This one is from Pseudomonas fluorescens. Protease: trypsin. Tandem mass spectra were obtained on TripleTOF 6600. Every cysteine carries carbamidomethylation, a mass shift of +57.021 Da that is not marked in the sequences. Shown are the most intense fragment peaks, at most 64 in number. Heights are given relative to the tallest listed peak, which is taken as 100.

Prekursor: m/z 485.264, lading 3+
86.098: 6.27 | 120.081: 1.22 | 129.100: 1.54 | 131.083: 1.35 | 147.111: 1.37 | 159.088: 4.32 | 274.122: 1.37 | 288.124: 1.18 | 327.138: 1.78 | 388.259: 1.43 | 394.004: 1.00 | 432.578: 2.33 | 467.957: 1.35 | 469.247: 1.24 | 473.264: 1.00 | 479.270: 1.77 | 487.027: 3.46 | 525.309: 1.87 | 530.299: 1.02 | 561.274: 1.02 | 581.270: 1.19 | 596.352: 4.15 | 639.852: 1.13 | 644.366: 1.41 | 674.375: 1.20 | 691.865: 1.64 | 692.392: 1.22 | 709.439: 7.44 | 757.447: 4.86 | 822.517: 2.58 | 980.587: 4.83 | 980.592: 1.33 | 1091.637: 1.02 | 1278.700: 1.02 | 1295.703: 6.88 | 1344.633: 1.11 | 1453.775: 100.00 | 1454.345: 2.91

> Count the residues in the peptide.
Number of residues: 13.

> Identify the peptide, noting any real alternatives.
1. ASWEGTLLAHLQK - 99%

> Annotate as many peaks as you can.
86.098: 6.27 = imm. L/I | 120.081: 1.22 = none | 129.100: 1.54 = none | 131.083: 1.35 = a2 | 147.111: 1.37 = y1 | 159.088: 4.32 = none | 274.122: 1.37 = none | 288.124: 1.18 = none | 327.138: 1.78 = none | 388.259: 1.43 = y3 | 394.004: 1.00 = none | 432.578: 2.33 = none | 467.957: 1.35 = none | 469.247: 1.24 = none | 473.264: 1.00 = none | 479.270: 1.77 = p-H2O^3 | 487.027: 3.46 = none | 525.309: 1.87 = y4 | 530.299: 1.02 = none | 561.274: 1.02 = none | 581.270: 1.19 = none | 596.352: 4.15 = y5 | 639.852: 1.13 = y11-NH3^2 | 644.366: 1.41 = none | 674.375: 1.20 = none | 691.865: 1.64 = y12^2 | 692.392: 1.22 = none | 709.439: 7.44 = y6 | 757.447: 4.86 = none | 822.517: 2.58 = y7 | 980.587: 4.83 = y9 | 980.592: 1.33 = none | 1091.637: 1.02 = y10-H2O | 1278.700: 1.02 = y11-NH3 | 1295.703: 6.88 = y11 | 1344.633: 1.11 = none | 1453.775: 100.00 = p | 1454.345: 2.91 = none

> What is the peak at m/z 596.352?
m/z 596.352 is identified as y5, representing the last 5 residues (AHLQK), charge 1+.